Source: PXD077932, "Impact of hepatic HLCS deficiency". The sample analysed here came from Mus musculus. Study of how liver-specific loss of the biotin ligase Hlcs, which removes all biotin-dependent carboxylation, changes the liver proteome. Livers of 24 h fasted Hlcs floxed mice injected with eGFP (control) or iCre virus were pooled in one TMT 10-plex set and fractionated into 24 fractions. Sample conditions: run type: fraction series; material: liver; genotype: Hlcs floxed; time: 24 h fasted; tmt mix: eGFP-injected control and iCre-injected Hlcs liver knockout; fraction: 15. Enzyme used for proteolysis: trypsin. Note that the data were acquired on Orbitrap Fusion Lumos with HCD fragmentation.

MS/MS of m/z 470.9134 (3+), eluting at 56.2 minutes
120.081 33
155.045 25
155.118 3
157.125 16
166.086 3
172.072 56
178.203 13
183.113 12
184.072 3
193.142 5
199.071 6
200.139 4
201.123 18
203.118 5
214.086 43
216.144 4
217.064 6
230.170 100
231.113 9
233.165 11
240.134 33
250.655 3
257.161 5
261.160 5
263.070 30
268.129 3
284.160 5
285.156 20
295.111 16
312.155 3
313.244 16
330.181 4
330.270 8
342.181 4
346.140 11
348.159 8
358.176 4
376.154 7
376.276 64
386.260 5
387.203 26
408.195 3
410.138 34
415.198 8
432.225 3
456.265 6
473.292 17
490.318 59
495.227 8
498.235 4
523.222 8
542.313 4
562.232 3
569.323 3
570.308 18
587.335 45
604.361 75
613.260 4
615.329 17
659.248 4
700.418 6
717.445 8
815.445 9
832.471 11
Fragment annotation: y1 +K[TMT6plex] at 376.28, y2 +N at 490.32, y3 +N at 604.36, y4 +I at 717.45, y5 +D at 832.47, b2 +GN at 172.07, b3 +L at 285.16, b4 +F at 432.23, y2-NH3 at 473.29, y3-NH3 at 587.34, y4-NH3 at 700.42, y5-NH3 at 815.45, b2-NH3 at 155.05, b3-NH3 at 268.13, b4-NH3 at 415.20, b5-NH3 at 562.23, a3 at 257.16, int. LF-CO at 233.17, int. LF at 261.16, int. M[Oxidation]D at 263.07, int. FM[Oxidation] at 295.11, int. M[Oxidation]DI at 376.15, int. LFM[Oxidation] at 408.20, int. FM[Oxidation]D at 410.14, int. LFM[Oxidation]D at 523.22, Imm-F at 120.08, tag ion at 230.17
Candidates, best first:
1. GNLFM[Oxidation]DINNK[TMT6plex] 99%
Precursor mass error: +0.6 ppm; Matched intensity: 66%; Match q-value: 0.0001; Organism: Mus musculus; Measured neutral mass: 1409.718 Da; Order taken from the database: G1-N2